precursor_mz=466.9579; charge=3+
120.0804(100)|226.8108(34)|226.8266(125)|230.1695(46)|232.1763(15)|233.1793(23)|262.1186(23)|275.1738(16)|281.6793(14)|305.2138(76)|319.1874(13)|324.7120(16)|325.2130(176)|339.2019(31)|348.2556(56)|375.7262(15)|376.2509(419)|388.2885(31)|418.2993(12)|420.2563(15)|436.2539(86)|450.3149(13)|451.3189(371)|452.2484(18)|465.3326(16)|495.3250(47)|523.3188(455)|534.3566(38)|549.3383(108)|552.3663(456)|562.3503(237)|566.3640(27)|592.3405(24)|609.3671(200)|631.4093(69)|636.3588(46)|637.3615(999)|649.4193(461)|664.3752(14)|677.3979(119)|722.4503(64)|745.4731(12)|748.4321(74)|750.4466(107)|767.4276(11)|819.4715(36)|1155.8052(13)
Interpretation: [+304.2071]-AFNLPTK[+304.2071] 0.99
Modified residues: a TMTpro tag on the N-terminus and a TMTpro tag on K7; Formula: C53[13C]14H109N11[15N]4O16; Mass error: -0.6 ppm; Share of listed intensity explained: 77%; Precursor neutral mass: 1397.852 Da; Order not fixed by the main ion series: none
What each peak is:
ion	m/z
b3	637.3615
y3	649.4193
y2	552.3663
b2	523.3188
b1	376.2509
y1	451.3189
a3	609.3671
y3 2+	325.2130
b4	750.4466
imm(F)	120.0804
tag ion	305.2138
y3-H2O	631.4093
a4	722.4503
a1	348.2556
a2	495.3250
y2-H2O	534.3566
int. FN	262.1186
y4-NH3	745.4731

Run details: The enzyme used for digestion was trypsin. The instrument in this experiment was Orbitrap Fusion Lumos.